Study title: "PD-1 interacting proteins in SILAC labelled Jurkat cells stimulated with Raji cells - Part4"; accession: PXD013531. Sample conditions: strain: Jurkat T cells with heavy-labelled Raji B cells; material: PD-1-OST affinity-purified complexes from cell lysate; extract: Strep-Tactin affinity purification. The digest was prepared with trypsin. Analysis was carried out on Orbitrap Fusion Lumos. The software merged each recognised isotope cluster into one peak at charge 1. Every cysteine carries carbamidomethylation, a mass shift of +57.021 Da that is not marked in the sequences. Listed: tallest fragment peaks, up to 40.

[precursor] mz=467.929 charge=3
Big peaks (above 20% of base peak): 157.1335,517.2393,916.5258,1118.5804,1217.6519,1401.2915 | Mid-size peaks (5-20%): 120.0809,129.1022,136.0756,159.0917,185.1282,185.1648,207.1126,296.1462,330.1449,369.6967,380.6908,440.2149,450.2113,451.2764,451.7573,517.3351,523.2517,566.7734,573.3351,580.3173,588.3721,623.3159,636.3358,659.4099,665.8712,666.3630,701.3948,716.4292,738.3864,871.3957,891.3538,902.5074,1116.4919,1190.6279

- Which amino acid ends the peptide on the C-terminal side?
  Lysine (K)

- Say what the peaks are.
  y4	451.2764
y5	580.3173
y6	716.4292
y7	902.5074
y7^2+	451.7573
y9	1118.5804
y10	1217.6519
y11^2+	665.8712
b2	185.1282
a2	157.1335
precursor^2+	701.3948
immonium W	159.0917

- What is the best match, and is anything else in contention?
  ALVSEWK(+8)EPQAK(+8) [confident]

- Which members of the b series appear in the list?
  b2.

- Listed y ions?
  y4, y5, y6, y7, y9, y10 and y11.

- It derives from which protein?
  DNA damage-binding protein 1 (DDB1, Q16531), residues 485 to 496.

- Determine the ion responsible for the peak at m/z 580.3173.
  The annotation at m/z 580.3173 is y5, which stands for the last 5 residues (EPQAK), charge 1+.